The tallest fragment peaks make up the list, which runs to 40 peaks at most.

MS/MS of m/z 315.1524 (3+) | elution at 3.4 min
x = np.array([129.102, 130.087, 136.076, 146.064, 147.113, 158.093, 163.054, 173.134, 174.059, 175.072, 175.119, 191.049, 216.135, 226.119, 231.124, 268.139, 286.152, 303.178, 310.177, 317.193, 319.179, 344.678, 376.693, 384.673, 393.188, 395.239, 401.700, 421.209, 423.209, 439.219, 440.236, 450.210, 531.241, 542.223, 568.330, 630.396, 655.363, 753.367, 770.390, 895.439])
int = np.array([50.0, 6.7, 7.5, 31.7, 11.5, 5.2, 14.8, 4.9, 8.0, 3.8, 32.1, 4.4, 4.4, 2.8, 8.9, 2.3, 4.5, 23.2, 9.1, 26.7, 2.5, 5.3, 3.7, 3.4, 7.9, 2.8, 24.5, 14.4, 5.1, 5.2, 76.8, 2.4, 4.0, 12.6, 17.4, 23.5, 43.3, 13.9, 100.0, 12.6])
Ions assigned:
175.119 → y1 +R
303.178 → y2 +Q
440.236 → y3 +H
568.330 → y4 +K
655.363 → y5 +S
770.390 → y6 +D
174.059 → b1 +[+42.0106]-M
158.093 → y1-NH3
286.152 → y2-NH3
423.209 → y3-NH3
319.179 → y5-H2O^2
753.367 → y6-NH3
376.693 → y6-H2O^2
146.064 → a1
216.135 → internal SK
Leading candidate: [+42.0106]-MDSKHQR - very strong, 99%
Molecular formula: C37H62N14O13S
Calculated mass: 942.4341 Da
Share of listed intensity explained: 58%
Cleavages seen: 6 of 6
Order not shown by the fragments: none

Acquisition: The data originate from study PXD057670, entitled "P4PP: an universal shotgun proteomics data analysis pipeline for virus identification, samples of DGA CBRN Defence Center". A shotgun proteomics data analysis pipeline and database were developed to identify human-infectious virus species from proteomic data. For evaluation, supernatants of Vero cell cultures infected with three Togaviridae (Rio Negro, Sindbis and Pixuna virus) and a negative sample were analysed. Sample conditions: strain: Vero; material: cell culture supernatant; extract: SP3 bead-based trypsin digest. Enzymatic digestion was performed using trypsin. Instrument used: Q Exactive.